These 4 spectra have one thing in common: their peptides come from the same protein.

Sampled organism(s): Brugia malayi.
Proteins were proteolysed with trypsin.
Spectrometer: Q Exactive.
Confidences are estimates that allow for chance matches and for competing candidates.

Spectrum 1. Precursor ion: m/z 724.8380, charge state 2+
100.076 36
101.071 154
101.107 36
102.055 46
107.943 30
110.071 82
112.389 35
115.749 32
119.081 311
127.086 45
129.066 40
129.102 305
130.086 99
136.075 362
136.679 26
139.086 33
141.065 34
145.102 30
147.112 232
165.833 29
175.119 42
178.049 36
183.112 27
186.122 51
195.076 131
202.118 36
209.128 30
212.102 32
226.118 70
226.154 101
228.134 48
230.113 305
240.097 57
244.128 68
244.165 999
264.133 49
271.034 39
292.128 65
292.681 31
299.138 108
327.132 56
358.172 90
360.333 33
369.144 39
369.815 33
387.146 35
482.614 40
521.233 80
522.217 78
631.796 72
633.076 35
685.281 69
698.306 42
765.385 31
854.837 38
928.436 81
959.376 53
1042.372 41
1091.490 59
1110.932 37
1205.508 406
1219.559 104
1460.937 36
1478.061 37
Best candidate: TQQYYYDKDPK (confidence 99%)
Marked peaks:
m/z 101.071: Q immonium
m/z 101.107: K immonium
m/z 129.102: y1-H2O
m/z 130.086: y1-NH3
m/z 136.075: Y immonium
m/z 147.112: y1
m/z 202.118: a2
m/z 212.102: b2-H2O
m/z 226.154: y2-H2O
m/z 230.113: b2
m/z 244.128: int DK
m/z 244.165: y2
m/z 264.133: int QY-CO
m/z 292.128: int QY
m/z 299.138: int YY-CO
m/z 327.132: int YY
m/z 358.172: b3
m/z 521.233: b4
m/z 522.217: int YDKD
m/z 928.436: y7
m/z 1205.508: b9
m/z 1219.559: y9

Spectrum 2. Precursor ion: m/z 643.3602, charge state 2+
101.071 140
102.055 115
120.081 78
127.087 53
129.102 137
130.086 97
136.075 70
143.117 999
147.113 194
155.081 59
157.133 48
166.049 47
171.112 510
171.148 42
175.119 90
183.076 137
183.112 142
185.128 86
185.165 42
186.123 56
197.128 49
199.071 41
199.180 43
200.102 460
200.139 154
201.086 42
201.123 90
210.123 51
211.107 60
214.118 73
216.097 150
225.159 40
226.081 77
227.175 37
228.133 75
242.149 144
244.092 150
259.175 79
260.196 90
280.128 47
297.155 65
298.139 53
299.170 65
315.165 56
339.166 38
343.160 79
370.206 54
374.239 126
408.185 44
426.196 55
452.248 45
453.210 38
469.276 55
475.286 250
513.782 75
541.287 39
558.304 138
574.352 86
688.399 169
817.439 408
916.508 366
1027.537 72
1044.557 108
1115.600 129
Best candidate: GIAQVENVTNIK (confidence 99%)
Marked peaks:
m/z 101.071: Q immonium
m/z 102.055: E immonium
m/z 129.102: y1-H2O
m/z 130.086: y1-NH3
m/z 143.117: a2
m/z 147.113: y1
m/z 157.133: int IA-CO
m/z 171.112: b2
m/z 183.112: int VT-H2O
m/z 185.128: int IA
m/z 186.123: int NV-CO
m/z 200.102: int AQ
m/z 200.139: int QV-CO
m/z 201.123: int VT
m/z 214.118: int NV
m/z 216.097: int TN
m/z 226.081: int EN-H2O
m/z 228.133: int QV
m/z 242.149: b3
m/z 244.092: int EN
m/z 260.196: y2
m/z 297.155: int NVT-H2O
m/z 299.170: int AQV
m/z 315.165: int NVT
m/z 343.160: int VEN
m/z 370.206: b4
m/z 374.239: y3
m/z 452.248: b5-NH3
m/z 469.276: b5
m/z 475.286: y4
m/z 513.782: y9-H2O 2+
m/z 558.304: y10 2+
m/z 574.352: y5
m/z 688.399: y6
m/z 817.439: y7
m/z 916.508: y8
m/z 1027.537: y9-NH3
m/z 1044.557: y9
m/z 1115.600: y10

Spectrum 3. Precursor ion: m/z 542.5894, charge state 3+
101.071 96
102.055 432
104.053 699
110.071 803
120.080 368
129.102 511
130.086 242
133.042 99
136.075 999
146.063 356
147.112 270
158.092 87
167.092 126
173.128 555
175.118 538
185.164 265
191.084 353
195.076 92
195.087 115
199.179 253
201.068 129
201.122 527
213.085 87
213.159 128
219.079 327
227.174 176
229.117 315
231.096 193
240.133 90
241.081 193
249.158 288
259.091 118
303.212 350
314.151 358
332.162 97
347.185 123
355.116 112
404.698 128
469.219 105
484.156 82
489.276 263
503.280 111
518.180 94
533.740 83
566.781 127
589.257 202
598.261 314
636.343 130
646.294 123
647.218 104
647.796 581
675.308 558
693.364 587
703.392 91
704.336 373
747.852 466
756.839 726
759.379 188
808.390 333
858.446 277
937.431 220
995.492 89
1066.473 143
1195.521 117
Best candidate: MSIVEEEDGFGEKR (confidence 99%)
Marked peaks:
m/z 102.055: E immonium
m/z 104.053: M immonium
m/z 120.080: F immonium
m/z 158.092: y1-NH3
m/z 173.128: int SI-CO
m/z 175.118: y1
m/z 185.164: int IV-CO
m/z 191.084: a2
m/z 201.068: b2-H2O
m/z 201.122: int SI
m/z 213.159: int IV
m/z 219.079: b2
m/z 229.117: int VE
m/z 231.096: int EE-CO
m/z 241.081: int EE-H2O
m/z 259.091: int EE
m/z 303.212: y2
m/z 314.151: b3-H2O
m/z 332.162: b3
m/z 347.185: y6 2+
m/z 404.698: y7 2+
m/z 469.219: y8 2+
m/z 489.276: y4
m/z 533.740: y9 2+
m/z 589.257: y10-H2O 2+
m/z 598.261: y10 2+
m/z 636.343: y5
m/z 647.796: y11 2+
m/z 693.364: y6
m/z 704.336: y12 2+
m/z 747.852: y13 2+
m/z 808.390: y7
m/z 937.431: y8
m/z 1066.473: y9
m/z 1195.521: y10

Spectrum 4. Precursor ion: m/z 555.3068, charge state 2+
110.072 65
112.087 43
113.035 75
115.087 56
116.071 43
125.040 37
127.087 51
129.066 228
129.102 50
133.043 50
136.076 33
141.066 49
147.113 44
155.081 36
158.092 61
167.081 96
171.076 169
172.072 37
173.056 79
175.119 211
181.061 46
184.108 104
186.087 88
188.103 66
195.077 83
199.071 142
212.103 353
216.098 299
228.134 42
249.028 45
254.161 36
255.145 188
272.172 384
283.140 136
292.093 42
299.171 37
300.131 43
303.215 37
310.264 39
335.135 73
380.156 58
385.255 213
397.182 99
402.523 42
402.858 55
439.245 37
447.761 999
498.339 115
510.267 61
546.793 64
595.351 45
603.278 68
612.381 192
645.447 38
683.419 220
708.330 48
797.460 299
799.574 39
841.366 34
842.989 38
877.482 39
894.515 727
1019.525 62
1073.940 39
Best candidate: TNPNANIIPR (confidence 99%)
Marked peaks:
m/z 112.087: R-NH3 immonium
m/z 158.092: y1-NH3
m/z 175.119: y1
m/z 184.108: int NP-CO
m/z 186.087: int NA
m/z 188.103: a2
m/z 199.071: b2-NH3
m/z 212.103: int NP
m/z 216.098: b2
m/z 228.134: int NI
m/z 254.161: y2-H2O
m/z 255.145: y2-NH3
m/z 272.172: y2
m/z 283.140: int PNA
m/z 299.171: int ANI
m/z 300.131: int NAN
m/z 385.255: y3
m/z 397.182: int NPNA
m/z 439.245: y8-NH3 2+
m/z 447.761: y8 2+
m/z 498.339: y4
m/z 510.267: int PNANI
m/z 546.793: prec-NH3 2+
m/z 595.351: y5-NH3
m/z 612.381: y5
m/z 683.419: y6
m/z 708.330: b7-NH3
m/z 797.460: y7
m/z 877.482: y8-NH3
m/z 894.515: y8

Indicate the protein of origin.
Alpha-1,4 glucan phosphorylase (bma-pygl-1, A0A0K0JKZ9).

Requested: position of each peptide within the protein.
GIAQVENVTNIK (17-28), TQQYYYDKDPK (70-80), MSIVEEEDGFGEKR (429-442), TNPNANIIPR (596-605).

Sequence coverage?
6%, that is 47 of 854 residues.